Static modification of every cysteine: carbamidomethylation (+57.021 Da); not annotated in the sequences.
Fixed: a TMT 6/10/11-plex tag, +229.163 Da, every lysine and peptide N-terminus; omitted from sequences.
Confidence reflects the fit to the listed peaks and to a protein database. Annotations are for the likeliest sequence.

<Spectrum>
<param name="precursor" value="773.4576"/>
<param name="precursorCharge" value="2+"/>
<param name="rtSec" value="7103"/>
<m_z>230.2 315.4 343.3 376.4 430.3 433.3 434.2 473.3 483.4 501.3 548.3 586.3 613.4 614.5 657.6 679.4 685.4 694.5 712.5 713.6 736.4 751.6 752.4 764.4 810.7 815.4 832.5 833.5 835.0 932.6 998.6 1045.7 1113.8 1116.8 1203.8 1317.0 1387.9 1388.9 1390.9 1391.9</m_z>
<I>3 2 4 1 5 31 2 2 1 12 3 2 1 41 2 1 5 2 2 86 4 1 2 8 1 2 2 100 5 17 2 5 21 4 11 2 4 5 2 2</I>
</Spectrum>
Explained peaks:
343.3,b1
376.4,y1
430.3,b2
433.3,y2
434.2,y2 M+1
473.3,a3
483.4,b3-H2O
501.3,b3
548.3,y3
614.5,b4
679.4,y4
685.4,a5
713.6,b5
736.4,y5
764.4,precursor-H2O 2+
815.4,y6-H2O
833.5,y6
932.6,y7
998.6,b8
1045.7,y8
1113.8,b9
1116.8,y9
1203.8,y10
Call: LSALVPGMDGK, very strong
Elemental formula: C63[13C]8H122N14[15N]2O19S
Calculated monoisotopic mass: 1544.9002 Da
Mass error: +0.3 ppm
Intensity explained: 90%
Bonds covered: 10 of 10
Protein match: Lipoprotein (PAPYR_8646, A0ABQ8UA65)
Location: 60-70

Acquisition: The sample was prepared from Paratrimastix pyriformis. Recorded for this sample: material: cells; tmt channels: differential centrifugation subcellular fractions (LOPIT). The proteins had been digested by trypsin. Instrument = Orbitrap Fusion; fragmentation = CID. Fragment tolerance: 0.5 m/z.